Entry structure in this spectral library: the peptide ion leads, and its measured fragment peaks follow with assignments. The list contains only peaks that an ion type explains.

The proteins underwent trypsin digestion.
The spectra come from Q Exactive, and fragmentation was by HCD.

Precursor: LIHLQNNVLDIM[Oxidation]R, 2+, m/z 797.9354
110.07|0.76(imm H) 175.12|0.18(y1) 364.23|1.00(b3) 371.24|0.24(y3-CH4SO) 435.24|0.20(y3) 652.86|0.53(y11-CH4SO++) 684.86|0.46(y11++) 765.94|0.30(parent-CH4SO++) 926.50|0.29(y8-CH4SO) 990.50|0.20(y8)
1054.56|0.52(y9-CH4SO) 1118.55|0.25(y9) 1167.65|0.47(y10-CH4SO) 1231.65|0.27(y10)
Confidence in the match: 90%

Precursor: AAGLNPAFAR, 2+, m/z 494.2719
115.09|0.21(a2) 143.08|0.21(b2) 143.12|0.15(internal-GL-CO) 169.10|0.03(internal-PA) 171.11|0.08(internal-GL) 175.12|0.10(y1) 200.10|0.31(b3) 228.13|0.04(internal-LN) 242.15|0.03(internal-AGL) 246.16|0.03(y2)
281.16|0.12(y5++) 285.16|0.06(internal-GLN) 285.19|0.15(a4) 313.19|0.03(b4) 316.17|0.03(internal-PAF) 338.18|0.03(y6++) 356.19|0.03(internal-AGLN) 376.20|0.03(y3-NH3) 382.21|0.06(internal-GLNP) 393.22|0.06(y3)
464.26|0.08(y4) 544.29|0.05(y5-NH3) 561.31|1.00(y5) 658.33|0.06(y6-NH3) 675.36|0.60(y6) 788.45|0.06(y7) 845.46|0.35(y8) 916.49|0.02(y9)
Confidence in the match: 99%